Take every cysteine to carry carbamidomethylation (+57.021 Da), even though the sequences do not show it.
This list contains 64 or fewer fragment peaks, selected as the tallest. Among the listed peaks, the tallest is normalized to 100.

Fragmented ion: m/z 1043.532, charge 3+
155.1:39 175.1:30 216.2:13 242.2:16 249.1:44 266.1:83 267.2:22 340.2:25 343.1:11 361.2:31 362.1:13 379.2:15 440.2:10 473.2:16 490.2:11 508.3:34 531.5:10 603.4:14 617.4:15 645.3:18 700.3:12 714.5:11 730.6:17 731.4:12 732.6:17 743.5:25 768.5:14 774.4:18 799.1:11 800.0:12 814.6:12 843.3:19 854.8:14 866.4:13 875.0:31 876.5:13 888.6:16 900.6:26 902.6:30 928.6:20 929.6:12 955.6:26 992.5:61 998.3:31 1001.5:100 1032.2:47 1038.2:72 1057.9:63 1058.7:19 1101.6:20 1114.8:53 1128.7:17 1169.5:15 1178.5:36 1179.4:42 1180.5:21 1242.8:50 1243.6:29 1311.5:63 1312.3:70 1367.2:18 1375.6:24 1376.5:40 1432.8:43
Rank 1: HQLEHEQILPRPGWVEHNPVEIWER
Posterior probability: 0.99
Mods: none
Chemical formula: C142H210N42O39
Theoretical neutral mass: 3127.5740 Da
Explained intensity: 40%
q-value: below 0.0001
Protein match: Glycerol kinase (glpK, I7FVN6)
Location: 30-54
Organism: Mycolicibacterium smegmatis
Observed mass: 3127.574 Da
Residues whose order the peaks leave open: H1-Q2, Q7-I8, P10-G13, W14-E16, H17-N18, P19-V20, W23-E24
Peak identities:
266.1: b2
1057.9: y17^2
1311.5: y21^2
1242.8: y20^2
249.1: b2-NH3
1179.4: y9
1178.5: y19^2
508.3: b4 or b8^2
361.2: b3-H2O
175.1: y1
1375.6: y22^2
1180.5: y9 isotope
928.6: y7
774.4: b6
645.3: b5
732.6: y5
1128.7: b9
473.2: y3-NH3
617.4: a5
379.2: b3
603.4: y4
768.5: b13^2
800.0: b20^3
929.6: y7 isotope
490.2: y3

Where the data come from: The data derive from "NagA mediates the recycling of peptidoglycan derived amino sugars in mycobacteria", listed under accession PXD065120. Species sampled: Mycolicibacterium smegmatis. The sample: material: whole cells; medium: Middlebrook 7H9; time: mid-exponential phase (OD600 0.8); genotype: nagA deletion mutant. The proteins had been digested by trypsin. MS instrument: Orbitrap Fusion. Low-resolution MS/MS; allow 0.5 m/z on fragment masses.